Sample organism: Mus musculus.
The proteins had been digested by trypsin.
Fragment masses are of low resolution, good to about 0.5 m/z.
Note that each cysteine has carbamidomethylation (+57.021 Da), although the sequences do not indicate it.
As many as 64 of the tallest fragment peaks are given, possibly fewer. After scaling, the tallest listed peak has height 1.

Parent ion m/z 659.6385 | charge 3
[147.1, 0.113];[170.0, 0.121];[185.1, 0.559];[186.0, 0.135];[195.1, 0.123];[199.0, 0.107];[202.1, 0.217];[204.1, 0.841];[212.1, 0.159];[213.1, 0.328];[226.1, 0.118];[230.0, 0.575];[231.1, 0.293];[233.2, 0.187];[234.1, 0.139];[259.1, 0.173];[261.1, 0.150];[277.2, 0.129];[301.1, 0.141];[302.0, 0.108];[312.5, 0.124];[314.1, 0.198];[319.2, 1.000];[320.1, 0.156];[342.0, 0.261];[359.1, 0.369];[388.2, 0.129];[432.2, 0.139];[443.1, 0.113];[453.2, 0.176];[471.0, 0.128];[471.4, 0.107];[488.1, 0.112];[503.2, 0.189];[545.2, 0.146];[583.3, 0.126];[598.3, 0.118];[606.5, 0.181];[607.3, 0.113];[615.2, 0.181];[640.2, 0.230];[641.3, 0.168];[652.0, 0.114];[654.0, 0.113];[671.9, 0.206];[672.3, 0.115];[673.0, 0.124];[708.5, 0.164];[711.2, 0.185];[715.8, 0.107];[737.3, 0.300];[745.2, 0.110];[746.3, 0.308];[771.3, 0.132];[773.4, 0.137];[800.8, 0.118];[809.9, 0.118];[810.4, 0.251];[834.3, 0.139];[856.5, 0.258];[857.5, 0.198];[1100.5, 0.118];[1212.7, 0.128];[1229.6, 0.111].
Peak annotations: y1 at 147.1, y2 at 204.1, y3 at 319.2, y4 at 432.2, y5 at 503.2, y6 at 640.2, y7 at 771.3, y10 at 1100.5, y11 at 1229.6, y12^2 at 671.9, y13^2 at 745.2, y14^2 at 810.4, b2 at 230.0, b3 at 359.1, b4 at 488.1, b13^2 at 773.4, y3-H2O at 301.1, b2-H2O at 212.1, b2-NH3 at 213.1, b3-NH3 at 342.0, a2 at 202.1
Candidates:
#1 DNEEFLESNKMHAIN[Deamidated]GK (prob. 0.99)
Monoisotopic mass: 1975.8946 Da | Mass error: -0.4 ppm | Share of listed intensity explained: 45% | Backbone bonds with an ion: 13 of 16 | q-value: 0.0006 | Organism: Mus musculus | Precursor neutral mass: 1975.894 Da | Residues whose order the peaks leave open: D1-N2, S8-K10